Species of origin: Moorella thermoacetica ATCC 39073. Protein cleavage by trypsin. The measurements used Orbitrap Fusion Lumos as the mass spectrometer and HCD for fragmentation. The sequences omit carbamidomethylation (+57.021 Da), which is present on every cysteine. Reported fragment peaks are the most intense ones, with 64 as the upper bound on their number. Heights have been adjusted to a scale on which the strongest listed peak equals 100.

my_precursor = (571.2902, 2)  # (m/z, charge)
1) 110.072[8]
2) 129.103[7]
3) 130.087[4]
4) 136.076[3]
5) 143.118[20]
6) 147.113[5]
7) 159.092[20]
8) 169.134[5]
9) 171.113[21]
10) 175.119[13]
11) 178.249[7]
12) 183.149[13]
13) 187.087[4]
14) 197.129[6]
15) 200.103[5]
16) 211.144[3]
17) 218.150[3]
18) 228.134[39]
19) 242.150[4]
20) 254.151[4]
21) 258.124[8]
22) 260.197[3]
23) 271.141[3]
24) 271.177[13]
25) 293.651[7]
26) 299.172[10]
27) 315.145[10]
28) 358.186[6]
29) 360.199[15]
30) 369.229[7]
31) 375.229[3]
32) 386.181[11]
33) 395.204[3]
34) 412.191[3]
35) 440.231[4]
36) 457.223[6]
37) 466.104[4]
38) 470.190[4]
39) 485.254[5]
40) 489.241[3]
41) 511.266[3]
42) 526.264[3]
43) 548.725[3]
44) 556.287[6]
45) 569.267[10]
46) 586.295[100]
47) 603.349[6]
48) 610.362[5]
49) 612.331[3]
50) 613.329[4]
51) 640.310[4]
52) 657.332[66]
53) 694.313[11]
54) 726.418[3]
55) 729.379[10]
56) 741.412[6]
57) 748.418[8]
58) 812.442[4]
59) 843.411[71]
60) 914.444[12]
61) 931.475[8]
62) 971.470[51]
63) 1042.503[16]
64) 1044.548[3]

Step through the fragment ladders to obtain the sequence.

Precursor record: m/z 571.2902 | charge 2+ | neutral mass 1140.566 Da.

The y ions, taken from the C-terminus, build up from water plus a proton (19.018):
y1 175.119: +156.101 = R
y3 360.199: +185.080 = tentatively A + N, or G + Q, order unknown
y4 489.241: +129.042 = E
y5 586.295: +97.054 = P
y6 657.332: +71.037 = A
y7 843.411: +186.079 = W
y8 914.444: +71.033 = A
y9 971.470: +57.026 = G
y10 1042.503: +71.033 = A
Beyond the last y ion, up to the whole peptide (MH+): 99.07 = V

From the N-terminus, the b series, with one proton (1.007) as its origin:
b2 171.113: +170.106 = tentatively A + V, or G + L/I, order unknown
b3 228.134: +57.021 = G
b4 299.172: +71.038 = A
b5 485.254: +186.082 = W
b6 556.287: +71.033 = A

Reading, N- to C-terminus: VAGAWAPE[185.080]R (unresolved stretches are given as masses).

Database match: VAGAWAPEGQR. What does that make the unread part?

The gap of 185.080 is GQ, calculated 185.080.
Whole peptide: calculated 1140.568 Da, measured 1140.566.

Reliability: high, 99%
Peak identities: y1 175.119 | y3 360.199 | y4 489.241 | y5 586.295 | y5^2 293.651 | y6 657.332 | y7 843.411 | y8 914.444 | y9 971.470 | y10 1042.503 | b2 171.113 | b3 228.134 | b4 299.172 | b5 485.254 | b6 556.287 | y5-NH3 569.267 | y6-NH3 640.310 | a2 143.118 | a4 271.177 | int AGA 200.103 | int AW 258.124 | int GAW 315.145 | int AGAW 386.181 | imm(W) 159.092